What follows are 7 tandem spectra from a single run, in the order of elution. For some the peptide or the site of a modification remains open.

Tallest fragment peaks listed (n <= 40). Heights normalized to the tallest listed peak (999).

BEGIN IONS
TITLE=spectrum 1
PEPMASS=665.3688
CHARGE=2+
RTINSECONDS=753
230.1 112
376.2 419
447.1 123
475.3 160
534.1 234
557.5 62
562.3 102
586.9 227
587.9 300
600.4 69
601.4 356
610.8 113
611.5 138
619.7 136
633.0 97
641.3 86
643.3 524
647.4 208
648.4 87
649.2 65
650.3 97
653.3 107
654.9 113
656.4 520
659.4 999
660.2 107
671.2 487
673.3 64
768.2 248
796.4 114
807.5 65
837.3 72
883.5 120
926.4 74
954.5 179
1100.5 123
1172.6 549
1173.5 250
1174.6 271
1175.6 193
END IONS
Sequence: (+229.16)-GC(+57.02)SHPSVK(+229.16), 99%
Mass error: -3.5 ppm
Intensity explained: 56%
Observed mass: 1328.723 Da
Order not shown by the fragments: G1-C2
Ions assigned:
  376.2 y_1
  447.1 b_2
  475.3 y_2
  534.1 b_3
  562.3 y_3
  641.3 y_4-H2O
  643.3 a_4
  653.3 b_4-H2O
  656.4 p-H2O++
  659.4 y_4
  660.2 y_4 isotope
  671.2 b_4
  768.2 b_5
  796.4 y_5
  837.3 b_6-H2O
  883.5 y_6
  926.4 a_7
  954.5 b_7

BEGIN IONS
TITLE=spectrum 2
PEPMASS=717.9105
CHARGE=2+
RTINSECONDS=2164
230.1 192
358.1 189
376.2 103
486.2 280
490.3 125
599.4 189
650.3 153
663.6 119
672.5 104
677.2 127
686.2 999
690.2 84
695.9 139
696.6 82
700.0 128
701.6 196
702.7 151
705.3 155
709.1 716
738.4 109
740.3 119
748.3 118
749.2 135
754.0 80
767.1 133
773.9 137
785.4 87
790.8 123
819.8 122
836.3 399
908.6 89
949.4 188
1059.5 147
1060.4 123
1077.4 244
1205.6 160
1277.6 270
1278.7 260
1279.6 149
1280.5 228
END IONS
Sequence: (+229.16)-QQLSVC(+57.02)NK(+229.16), 99%
Mass error: -0.1 ppm
Intensity explained: 52%
Observed mass: 1433.806 Da
Order not shown by the fragments: none
Ions assigned:
  358.1 b_1
  376.2 y_1
  486.2 b_2
  490.3 y_2
  599.4 b_3
  650.3 y_3
  686.2 b_4
  709.1 p-H2O++
  749.2 y_4
  785.4 b_5
  836.3 y_5
  949.4 y_6
  1059.5 b_7
  1077.4 y_7

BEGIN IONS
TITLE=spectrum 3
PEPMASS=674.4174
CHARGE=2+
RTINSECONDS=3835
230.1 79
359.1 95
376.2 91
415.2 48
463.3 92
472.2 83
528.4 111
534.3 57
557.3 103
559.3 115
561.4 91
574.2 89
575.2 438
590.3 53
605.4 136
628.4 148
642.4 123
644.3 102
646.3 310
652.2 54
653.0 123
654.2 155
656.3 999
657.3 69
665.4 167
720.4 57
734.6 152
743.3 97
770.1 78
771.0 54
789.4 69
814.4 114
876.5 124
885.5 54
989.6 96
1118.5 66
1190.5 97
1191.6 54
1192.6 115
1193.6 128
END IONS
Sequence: (+229.16)-EISLAAASK(+229.16), 99%
Mass error: +2.0 ppm
Intensity explained: 26%
Observed mass: 1346.820 Da
Order not shown by the fragments: L4-A5
Ions assigned:
  359.1 b_1
  376.2 y_1
  463.3 y_2
  472.2 b_2
  534.3 y_3
  559.3 b_3
  605.4 y_4
  665.4 p-H2O++
  743.3 b_5
  789.4 y_6
  814.4 b_6
  876.5 y_7
  885.5 b_7
  989.6 y_8

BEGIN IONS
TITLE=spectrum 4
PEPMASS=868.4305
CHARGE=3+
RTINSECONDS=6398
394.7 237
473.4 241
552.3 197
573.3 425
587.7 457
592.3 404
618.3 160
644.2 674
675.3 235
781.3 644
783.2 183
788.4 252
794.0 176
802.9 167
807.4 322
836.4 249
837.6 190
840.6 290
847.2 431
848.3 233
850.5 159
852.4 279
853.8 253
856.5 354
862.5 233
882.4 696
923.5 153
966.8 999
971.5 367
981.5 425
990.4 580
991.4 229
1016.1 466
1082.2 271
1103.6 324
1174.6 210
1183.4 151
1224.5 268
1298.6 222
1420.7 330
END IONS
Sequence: (+229.16)-MASVGLSDIAMDTTVTHATSH(+15.99)GR, 98%
Mass error: +0.6 ppm
Intensity explained: 63%
Observed mass: 2602.270 Da
Order not shown by the fragments: M1-V4, S7-D8, T19-R23
Ions assigned:
  394.7 b_6++
  552.3 b_9++
  573.3 y_5
  592.3 y_11++
  618.3 b_4
  644.2 y_6
  675.3 b_5
  781.3 y_7
  788.4 b_6
  802.9 b_14-H2O++
  807.4 y_15++
  852.4 b_15-H2O++
  862.5 p-H2O+++
  882.4 y_8
  971.5 b_17-H2O++
  981.5 y_9
  990.4 b_8
  991.4 b_8 isotope
  1016.1 b_18++
  1103.6 b_9
  1174.6 b_10
  1183.4 y_11
  1298.6 y_12
  1420.7 b_12

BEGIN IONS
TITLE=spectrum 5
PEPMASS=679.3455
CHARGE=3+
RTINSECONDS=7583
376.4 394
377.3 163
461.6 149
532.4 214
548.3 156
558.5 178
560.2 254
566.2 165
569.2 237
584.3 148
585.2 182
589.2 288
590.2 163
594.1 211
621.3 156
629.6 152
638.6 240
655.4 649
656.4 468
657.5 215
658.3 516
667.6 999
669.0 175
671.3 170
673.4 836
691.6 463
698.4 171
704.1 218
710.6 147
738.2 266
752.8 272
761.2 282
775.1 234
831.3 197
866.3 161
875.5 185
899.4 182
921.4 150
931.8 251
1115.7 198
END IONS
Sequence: (+229.16)-LLQAPFTDC(+57.02)GDGPM(+15.99)LR, 99%
Mass error: +3.8 ppm
Intensity explained: 46%
Observed mass: 2035.015 Da
Order not shown by the fragments: L1-Q3, P5-F6, T7-D8, P13-L15
Ions assigned:
  461.6 y_8++
  532.4 y_4
  558.5 b_8++
  569.2 y_10++
  584.3 b_3
  589.2 y_5
  638.6 b_9++
  655.4 b_4
  673.4 p-H2O+++
  691.6 y_12++
  704.1 y_6
  752.8 b_12++
  761.2 y_7
  899.4 b_6
  921.4 y_8
  931.8 b_15++
  1115.7 b_8

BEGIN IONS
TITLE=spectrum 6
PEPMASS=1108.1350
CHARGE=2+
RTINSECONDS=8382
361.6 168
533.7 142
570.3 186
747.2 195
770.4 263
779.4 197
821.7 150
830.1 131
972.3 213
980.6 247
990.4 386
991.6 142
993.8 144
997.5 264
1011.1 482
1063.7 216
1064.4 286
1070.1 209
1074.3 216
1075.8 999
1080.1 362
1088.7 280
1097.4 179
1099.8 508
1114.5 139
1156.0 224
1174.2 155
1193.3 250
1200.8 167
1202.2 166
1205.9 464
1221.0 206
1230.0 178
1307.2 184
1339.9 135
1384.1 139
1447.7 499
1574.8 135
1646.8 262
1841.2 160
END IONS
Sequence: (+229.16)-LVQAQNLTQGWEEIK(+229.16), 55% or (+229.16)-LARTVSRQQQQQHLHR, 10%
Observed mass: 2214.255 Da
Ions assigned for the leading candidate:
  570.3 b_3
  747.2 y_4
  972.3 y_6-H2O
  990.4 y_6
  1097.4 b_8
  1099.8 p-NH3++
  1574.8 y_11

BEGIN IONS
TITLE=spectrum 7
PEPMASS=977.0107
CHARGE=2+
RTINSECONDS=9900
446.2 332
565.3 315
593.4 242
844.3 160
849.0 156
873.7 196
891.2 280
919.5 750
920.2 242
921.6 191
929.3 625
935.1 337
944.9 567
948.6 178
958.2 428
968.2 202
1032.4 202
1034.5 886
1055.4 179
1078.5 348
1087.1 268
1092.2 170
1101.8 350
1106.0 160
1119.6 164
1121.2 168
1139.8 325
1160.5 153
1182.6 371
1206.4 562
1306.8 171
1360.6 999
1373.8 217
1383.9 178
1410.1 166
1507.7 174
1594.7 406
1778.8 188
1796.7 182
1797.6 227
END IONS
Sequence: (+229.16)-ESFPNDLQFNILMR, 99%
Mass error: +2.0 ppm
Intensity explained: 41%
Observed mass: 1952.007 Da
Order not shown by the fragments: P4-D6, F9-M13
Ions assigned:
  446.2 b_2
  565.3 a_3
  593.4 b_3
  919.5 b_6
  921.6 y_7
  968.2 p-H2O++
  1032.4 b_7
  1034.5 y_8
  1160.5 b_8
  1360.6 y_11
  1507.7 y_12
  1594.7 y_13
  1778.8 b_13

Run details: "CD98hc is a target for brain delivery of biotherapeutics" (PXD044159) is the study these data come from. Sample: Homo sapiens. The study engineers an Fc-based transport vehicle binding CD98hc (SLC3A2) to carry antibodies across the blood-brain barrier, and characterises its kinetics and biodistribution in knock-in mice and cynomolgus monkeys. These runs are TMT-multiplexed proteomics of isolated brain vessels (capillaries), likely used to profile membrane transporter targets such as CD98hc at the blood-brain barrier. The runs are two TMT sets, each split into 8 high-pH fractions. Digestion was done with trypsin. Instrument = Orbitrap Fusion; fragmentation = CID. Fragment m/z values are accurate only to about 0.5.